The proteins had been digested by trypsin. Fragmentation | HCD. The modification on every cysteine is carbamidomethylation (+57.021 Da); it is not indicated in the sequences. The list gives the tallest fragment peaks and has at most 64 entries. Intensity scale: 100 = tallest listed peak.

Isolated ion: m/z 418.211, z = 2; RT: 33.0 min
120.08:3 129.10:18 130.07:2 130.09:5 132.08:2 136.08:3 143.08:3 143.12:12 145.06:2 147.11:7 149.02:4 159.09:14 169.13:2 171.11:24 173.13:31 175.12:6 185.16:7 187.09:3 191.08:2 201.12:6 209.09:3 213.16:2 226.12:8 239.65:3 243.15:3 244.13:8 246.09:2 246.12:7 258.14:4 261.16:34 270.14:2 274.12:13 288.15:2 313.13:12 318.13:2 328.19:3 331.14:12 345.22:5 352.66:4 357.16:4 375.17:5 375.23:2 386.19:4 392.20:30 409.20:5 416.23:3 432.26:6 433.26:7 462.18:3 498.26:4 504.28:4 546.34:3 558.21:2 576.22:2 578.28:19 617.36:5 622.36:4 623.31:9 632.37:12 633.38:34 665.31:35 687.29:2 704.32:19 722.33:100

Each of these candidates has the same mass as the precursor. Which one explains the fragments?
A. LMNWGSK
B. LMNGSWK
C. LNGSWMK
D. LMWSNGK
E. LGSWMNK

Best fit: E
Matching b and y ions: 2 for A, 2 for B, 2 for C, 2 for D and 8 for E.

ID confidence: 99%
Assigned peaks:
m/z 129.10: y1-H2O
m/z 130.09: y1-NH3
m/z 143.12: a2
m/z 145.06: internal GS
m/z 147.11: y1
m/z 159.09: W immonium
m/z 171.11: b2
m/z 243.15: y2-H2O
m/z 244.13: y2-NH3
m/z 246.09: internal MN
m/z 246.12: internal SW-CO
m/z 258.14: b3
m/z 261.16: y2
m/z 274.12: internal SW
m/z 313.13: internal GSW-H2O
m/z 318.13: internal WM
m/z 331.14: internal GSW
m/z 352.66: y6-H2O++
m/z 375.17: y3-NH3
m/z 392.20: y3
m/z 409.20: parent-H2O++
m/z 462.18: internal GSWM
m/z 578.28: y4
m/z 665.31: y5
m/z 704.32: y6-H2O
m/z 722.33: y6